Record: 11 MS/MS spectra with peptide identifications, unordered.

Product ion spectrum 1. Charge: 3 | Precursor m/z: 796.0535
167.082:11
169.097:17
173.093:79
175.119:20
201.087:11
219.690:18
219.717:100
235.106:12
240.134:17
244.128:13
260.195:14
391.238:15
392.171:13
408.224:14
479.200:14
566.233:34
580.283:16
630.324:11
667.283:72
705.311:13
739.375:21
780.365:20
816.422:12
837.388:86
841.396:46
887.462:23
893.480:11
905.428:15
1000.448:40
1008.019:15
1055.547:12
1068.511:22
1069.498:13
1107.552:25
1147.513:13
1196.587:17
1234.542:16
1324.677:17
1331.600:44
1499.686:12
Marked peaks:
| m/z | ion |
|---|---|
| 175.12 | y1 |
| 392.17 | y3 |
| 479.20 | y4 |
| 566.23 | y5 |
| 667.28 | y6 |
| 780.37 | y7 |
| 837.39 | y8 |
| 1000.45 | y9 |
| 1147.51 | y10 |
| 1234.54 | y11 |
| 1331.60 | y12 |
| 1499.69 | y14 |
| 905.43 | y18++ |
| 235.11 | b2 |
| 816.42 | b8 |
| 887.46 | b9 |
| 1055.55 | b11 |
| 630.32 | b6-H2O |
| 169.10 | int AP |
| 173.09 | int AT |
| 240.13 | int APA |
| 408.22 | int PAAPA |
Peptide candidates:
1. YATLQAPAAPAPSFYGITSSGC[Carbamidomethyl]R: 0.99
Backbone bonds with an ion: 15 of 22; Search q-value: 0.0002; Source protein: Rhoptry neck protein RON5 (TGRH88_050950, A0A7J6JVV9); Residues whose order the peaks leave open: Y1-A2, T3-Q5, A6-A8, P10-A11, G21-C22

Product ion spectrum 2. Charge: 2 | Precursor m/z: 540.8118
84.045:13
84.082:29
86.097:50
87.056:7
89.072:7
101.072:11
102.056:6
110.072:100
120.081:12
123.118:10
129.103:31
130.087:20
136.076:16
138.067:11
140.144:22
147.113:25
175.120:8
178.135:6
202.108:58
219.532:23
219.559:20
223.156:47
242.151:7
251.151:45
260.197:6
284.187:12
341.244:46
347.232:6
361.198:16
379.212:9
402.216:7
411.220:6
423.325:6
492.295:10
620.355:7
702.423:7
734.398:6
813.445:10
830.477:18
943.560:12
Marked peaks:
| m/z | ion |
|---|---|
| 147.11 | y1 |
| 260.20 | y2 |
| 347.23 | y3 |
| 702.42 | y6 |
| 830.48 | y7 |
| 943.56 | y8 |
| 251.15 | b2 |
| 379.21 | b3 |
| 492.30 | b4 |
| 620.36 | b5 |
| 734.40 | b6 |
| 411.22 | b7++ |
| 129.10 | y1-H2O |
| 130.09 | y1-NH3 |
| 813.45 | y7-NH3 |
| 361.20 | b3-H2O |
| 402.22 | b7-H2O++ |
| 223.16 | a2 |
| 242.15 | int LQ |
| 84.05 | imm(Q-NH3) |
| 84.08 | imm(K-NH3) |
| 86.10 | imm(L/I) |
| 87.06 | imm(N) |
| 101.07 | imm(Q) |
| 110.07 | imm(H) |
Peptide candidates:
1. HLQIQNSLK: 0.99
Backbone bonds with an ion: 8 of 8; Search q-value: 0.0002; Residues whose order the peaks leave open: none

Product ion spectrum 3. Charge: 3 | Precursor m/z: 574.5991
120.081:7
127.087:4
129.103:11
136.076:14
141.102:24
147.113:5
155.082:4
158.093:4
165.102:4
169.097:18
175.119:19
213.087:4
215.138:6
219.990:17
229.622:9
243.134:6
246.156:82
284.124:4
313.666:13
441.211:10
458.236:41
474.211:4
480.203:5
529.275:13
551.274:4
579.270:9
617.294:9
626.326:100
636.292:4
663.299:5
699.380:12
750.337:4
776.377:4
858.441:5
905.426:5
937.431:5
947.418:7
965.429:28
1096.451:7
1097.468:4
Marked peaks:
| m/z | ion |
|---|---|
| 175.12 | y1 |
| 246.16 | y2 |
| 458.24 | y4 |
| 229.62 | y4++ |
| 529.28 | y5 |
| 626.33 | y6 |
| 313.67 | y6++ |
| 155.08 | b2 |
| 480.20 | b5 |
| 579.27 | b6 |
| 636.29 | b7 |
| 750.34 | b9 |
| 965.43 | b12 |
| 158.09 | y1-NH3 |
| 441.21 | y4-NH3 |
| 947.42 | b12-H2O |
| 474.21 | b12-H2O++ |
| 127.09 | a2 |
| 551.27 | a6 |
| 937.43 | a12 |
| 141.10 | int PA-CO |
| 169.10 | int PA |
| 213.09 | int PD |
| 284.12 | int APD |
Peptide candidates:
1. GPMGHVGGGTGGMPAPDAR: 0.99
Backbone bonds with an ion: 11 of 18; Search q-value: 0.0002; Source protein: Uncharacterized protein (BN1205_023640, B6KJR0); Residues whose order the peaks leave open: G1-P2, M3-H5, T10-G12, P16-D17

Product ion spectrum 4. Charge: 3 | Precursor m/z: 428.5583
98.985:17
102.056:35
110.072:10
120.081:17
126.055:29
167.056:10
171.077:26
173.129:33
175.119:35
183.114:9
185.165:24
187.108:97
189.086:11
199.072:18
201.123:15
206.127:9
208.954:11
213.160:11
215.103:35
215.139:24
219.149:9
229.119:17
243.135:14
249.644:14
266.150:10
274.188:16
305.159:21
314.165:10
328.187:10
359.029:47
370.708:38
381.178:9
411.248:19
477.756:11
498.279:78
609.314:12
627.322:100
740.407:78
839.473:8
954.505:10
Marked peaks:
| m/z | ion |
|---|---|
| 175.12 | y1 |
| 274.19 | y2 |
| 411.25 | y3 |
| 206.13 | y3++ |
| 498.28 | y4 |
| 249.64 | y4++ |
| 627.32 | y5 |
| 314.17 | y5++ |
| 740.41 | y6 |
| 370.71 | y6++ |
| 839.47 | y7 |
| 954.51 | y8 |
| 477.76 | y8++ |
| 609.31 | y5-H2O |
| 305.16 | y5-H2O++ |
| 199.07 | b2-H2O |
| 102.06 | a1 |
| 189.09 | a2 |
| 173.13 | int SL-CO |
| 183.11 | int SL-H2O |
| 185.17 | int VL-CO |
| 187.11 | int DV-CO |
| 201.12 | int SL |
| 213.16 | int VL |
| 215.10 | int DV |
| 215.14 | int LE-CO |
| 229.12 | int LD |
| 243.14 | int LE |
| 328.19 | int LDV |
| 110.07 | imm(H) |
Peptide candidates:
1. ESLDVLESHVR: 0.99
Backbone bonds with an ion: 8 of 10; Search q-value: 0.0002; Residues whose order the peaks leave open: E1-L3

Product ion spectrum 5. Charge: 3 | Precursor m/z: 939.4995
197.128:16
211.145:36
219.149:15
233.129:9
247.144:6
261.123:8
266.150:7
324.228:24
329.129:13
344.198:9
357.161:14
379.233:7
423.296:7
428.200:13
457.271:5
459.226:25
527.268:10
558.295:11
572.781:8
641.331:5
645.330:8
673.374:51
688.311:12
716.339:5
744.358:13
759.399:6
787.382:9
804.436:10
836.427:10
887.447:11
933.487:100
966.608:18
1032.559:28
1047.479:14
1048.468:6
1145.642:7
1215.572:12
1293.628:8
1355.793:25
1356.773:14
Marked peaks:
| m/z | ion |
|---|---|
| 673.37 | y6 |
| 836.43 | y7 |
| 933.49 | y8 |
| 1032.56 | y9 |
| 1145.64 | y10 |
| 1355.79 | y12 |
| 247.14 | b2 |
| 344.20 | b3 |
| 804.44 | b7 |
| 1293.63 | b11 |
| 219.15 | a2 |
| 197.13 | int VP |
| 211.15 | int PL |
| 233.13 | int PY-CO |
| 261.12 | int PY |
| 266.15 | int PAP |
| 324.23 | int PLI |
| 329.13 | int C[Carbamidomethyl]PA |
| 357.16 | int PMQ |
| 379.23 | int PAPL |
| 423.30 | int PLIV |
| 428.20 | int PMQA |
| 459.23 | int PVFD |
| 527.27 | int PMQAV |
| 558.30 | int PVFDV |
| 645.33 | int PVFDVS |
| 688.31 | int PYPMQA |
Peptide candidates:
1. FVPVFDVSLEC[Carbamidomethyl]PAPLIVPYPMQAVK: 0.90
Backbone bonds with an ion: 10 of 24; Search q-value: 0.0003; Source protein: Alveolin domain containing intermediate filament IMC6 (BN1205_087265, A0A0F7UR59); Residues whose order the peaks leave open: F1-V2, V4-V7, S8-C11, P12-A13, P14-L15, P20-K25

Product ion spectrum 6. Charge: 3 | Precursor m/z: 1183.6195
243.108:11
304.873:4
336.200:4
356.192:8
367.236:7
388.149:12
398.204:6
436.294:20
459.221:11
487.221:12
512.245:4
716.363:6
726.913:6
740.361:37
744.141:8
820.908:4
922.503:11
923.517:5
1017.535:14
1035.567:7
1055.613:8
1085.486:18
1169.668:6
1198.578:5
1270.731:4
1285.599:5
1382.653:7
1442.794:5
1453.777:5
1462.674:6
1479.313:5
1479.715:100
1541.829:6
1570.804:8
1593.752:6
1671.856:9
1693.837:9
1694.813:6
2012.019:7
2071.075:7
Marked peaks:
| m/z | ion |
|---|---|
| 512.25 | y4 |
| 1085.49 | y9 |
| 1198.58 | y10 |
| 1285.60 | y11 |
| 1382.65 | y12 |
| 1479.72 | y13 |
| 740.36 | y13++ |
| 1693.84 | y15 |
| 388.15 | b3 |
| 487.22 | b4 |
| 922.50 | b8 |
| 1541.83 | b14 |
| 1035.57 | b19++ |
| 1462.67 | y13-NH3 |
| 459.22 | a4 |
| 436.29 | int PKPL |
Peptide candidates:
1. [Gln->pyro-Glu]-QEFVPKPLPPPTQVSQVTLPPSLPFEAESSYR: 0.90
Backbone bonds with an ion: 11 of 31; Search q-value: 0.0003; Source protein: Microtubule associated protein SPM1 (BN1205_049400, B9QNW9); Residues whose order the peaks leave open: Q1-F3, P5-L8, P9-V14, S15-V17, T18-L19, P24-E28, S29-R32

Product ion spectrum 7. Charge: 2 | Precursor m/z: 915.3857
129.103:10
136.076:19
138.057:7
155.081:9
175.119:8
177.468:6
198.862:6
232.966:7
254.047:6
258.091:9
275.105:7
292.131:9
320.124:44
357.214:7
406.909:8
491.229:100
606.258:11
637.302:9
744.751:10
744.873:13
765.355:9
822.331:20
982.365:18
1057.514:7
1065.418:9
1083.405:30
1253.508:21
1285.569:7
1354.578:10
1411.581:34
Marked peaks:
| m/z | ion |
|---|---|
| 491.23 | y4 |
| 606.26 | y5 |
| 822.33 | y7 |
| 982.37 | y8 |
| 1083.41 | y9 |
| 1253.51 | y11 |
| 1354.58 | y12 |
| 1411.58 | y13 |
| 320.12 | b3 |
| 129.10 | y1-H2O |
| 1065.42 | y9-H2O |
| 292.13 | a3 |
| 258.09 | int PC[Carbamidomethyl] |
Peptide candidates:
1. DGFVGTGLTC[Carbamidomethyl]SEDPC[Carbamidomethyl]SK: 0.99
Backbone bonds with an ion: 9 of 16; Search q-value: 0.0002; Residues whose order the peaks leave open: D1-F3, G7-L8, S11-E12, P14-K17

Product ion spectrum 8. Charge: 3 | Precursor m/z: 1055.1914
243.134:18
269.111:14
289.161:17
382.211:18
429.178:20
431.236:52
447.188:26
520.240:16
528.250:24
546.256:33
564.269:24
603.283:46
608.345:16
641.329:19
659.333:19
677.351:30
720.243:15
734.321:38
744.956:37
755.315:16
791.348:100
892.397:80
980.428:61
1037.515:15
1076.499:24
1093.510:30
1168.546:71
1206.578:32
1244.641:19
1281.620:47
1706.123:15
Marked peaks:
| m/z | ion |
|---|---|
| 289.16 | y2 |
| 431.24 | y4 |
| 546.26 | y5 |
| 603.28 | y6 |
| 734.32 | y7 |
| 791.35 | y8 |
| 892.40 | y9 |
| 1168.55 | y11 |
| 1281.62 | y12 |
| 564.27 | b5 |
| 677.35 | b6 |
| 528.25 | y5-H2O |
| 447.19 | b4-H2O |
| 659.33 | b6-H2O |
Peptide candidates:
1. EFSTVLPQGPANWNDLLLLYTGMGDAANR: 0.90
Backbone bonds with an ion: 11 of 28; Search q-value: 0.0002; Residues whose order the peaks leave open: E1-V5, P7-L17, L19-Y20, N28-R29

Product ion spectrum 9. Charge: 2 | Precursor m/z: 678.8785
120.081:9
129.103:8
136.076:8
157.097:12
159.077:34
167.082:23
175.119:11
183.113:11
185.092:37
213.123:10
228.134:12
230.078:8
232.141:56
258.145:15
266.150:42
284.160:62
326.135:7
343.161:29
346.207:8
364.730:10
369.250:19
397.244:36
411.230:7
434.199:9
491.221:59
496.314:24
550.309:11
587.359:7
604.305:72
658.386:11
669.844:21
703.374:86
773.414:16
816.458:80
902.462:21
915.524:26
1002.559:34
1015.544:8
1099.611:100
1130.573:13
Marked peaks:
| m/z | ion |
|---|---|
| 175.12 | y1 |
| 232.14 | y2 |
| 434.20 | y4 |
| 491.22 | y5 |
| 604.31 | y6 |
| 703.37 | y7 |
| 816.46 | y8 |
| 915.52 | y9 |
| 1002.56 | y10 |
| 1099.61 | y11 |
| 550.31 | y11++ |
| 159.08 | b2 |
| 258.15 | b3 |
| 129.10 | int GV-CO |
| 157.10 | int GV |
| 167.08 | int PS-H2O |
| 185.09 | int PS |
| 266.15 | int VPS-H2O |
| 284.16 | int VPS |
| 397.24 | int PSVI |
| 496.31 | int PSVIV |
Peptide candidates:
1. TGVPSVIVIGSDGR: 0.99
Backbone bonds with an ion: 11 of 13; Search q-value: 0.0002; Source protein: Nucleoredoxin (BN1205_023230, A0A0F7UXJ4); Residues whose order the peaks leave open: T1-G2, S11-D12

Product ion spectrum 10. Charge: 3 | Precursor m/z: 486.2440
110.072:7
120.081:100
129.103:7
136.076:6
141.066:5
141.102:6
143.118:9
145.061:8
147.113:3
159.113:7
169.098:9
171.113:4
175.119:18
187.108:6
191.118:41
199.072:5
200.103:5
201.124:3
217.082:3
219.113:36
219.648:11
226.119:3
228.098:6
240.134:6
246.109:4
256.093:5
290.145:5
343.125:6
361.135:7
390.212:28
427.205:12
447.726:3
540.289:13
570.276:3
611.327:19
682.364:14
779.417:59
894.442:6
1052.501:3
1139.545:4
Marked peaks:
| m/z | ion |
|---|---|
| 175.12 | y1 |
| 290.15 | y2 |
| 427.21 | y3 |
| 540.29 | y4 |
| 611.33 | y5 |
| 682.36 | y6 |
| 779.42 | y7 |
| 390.21 | y7++ |
| 894.44 | y8 |
| 447.73 | y8++ |
| 1139.55 | y11 |
| 570.28 | y11++ |
| 219.11 | b2 |
| 191.12 | a2 |
| 141.10 | int PA-CO |
| 143.12 | int AV-CO |
| 145.06 | int SG |
| 159.11 | int VS-CO |
| 169.10 | int PA |
| 171.11 | int AV |
| 187.11 | int VS |
| 199.07 | int TD-H2O |
| 217.08 | int TD |
| 228.10 | int SGT-H2O |
| 240.13 | int PAA |
| 246.11 | int SGT |
| 361.14 | int SGTD |
| 110.07 | imm(H) |
| 120.08 | imm(F) |
Peptide candidates:
1. FAVSGTDPAALHDR: 0.99
Backbone bonds with an ion: 10 of 13; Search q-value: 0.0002; Source protein: Rhoptry neck protein RON2 (TGVEG_300100, V4YYL5); Residues whose order the peaks leave open: F1-A2, S4-T6

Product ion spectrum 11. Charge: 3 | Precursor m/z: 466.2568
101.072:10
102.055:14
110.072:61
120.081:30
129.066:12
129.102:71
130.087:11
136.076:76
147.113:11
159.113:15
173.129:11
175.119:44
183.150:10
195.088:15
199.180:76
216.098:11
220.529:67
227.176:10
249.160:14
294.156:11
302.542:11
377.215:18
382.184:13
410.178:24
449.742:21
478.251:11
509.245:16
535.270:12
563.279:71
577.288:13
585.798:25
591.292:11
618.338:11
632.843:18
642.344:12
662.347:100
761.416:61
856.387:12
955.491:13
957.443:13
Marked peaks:
| m/z | ion |
|---|---|
| 175.12 | y1 |
| 377.22 | y3 |
| 563.28 | y5 |
| 662.35 | y6 |
| 761.42 | y7 |
| 449.74 | y8++ |
| 955.49 | y9 |
| 478.25 | y9++ |
| 535.27 | y10++ |
| 585.80 | y11++ |
| 642.34 | y12++ |
| 227.18 | b2 |
| 577.29 | y11-NH3++ |
| 618.34 | b6-H2O |
| 199.18 | a2 |
| 195.09 | int GH |
| 216.10 | int TN |
| 294.16 | int GHV |
| 410.18 | int TNGH |
| 102.06 | imm(E) |
| 110.07 | imm(H) |
Peptide candidates:
1. ILTNGHVVGETTR: 0.99
Backbone bonds with an ion: 10 of 12; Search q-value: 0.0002; Residues whose order the peaks leave open: G9-E10

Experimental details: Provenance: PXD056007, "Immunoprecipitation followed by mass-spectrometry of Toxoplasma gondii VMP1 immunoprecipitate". The specimen is from Toxoplasma gondii RH. Experimental condition: strain: RH TIR1; material: tachyzoites grown in human foreskin fibroblasts; genotype: parental (RHTIR1); treatment: no auxin (IAA); time: 48 h post-infection; extract: anti-HA immunoprecipitate. Protein cleavage by trypsin. Instrument used: Q Exactive HF. Fragmentation used: HCD.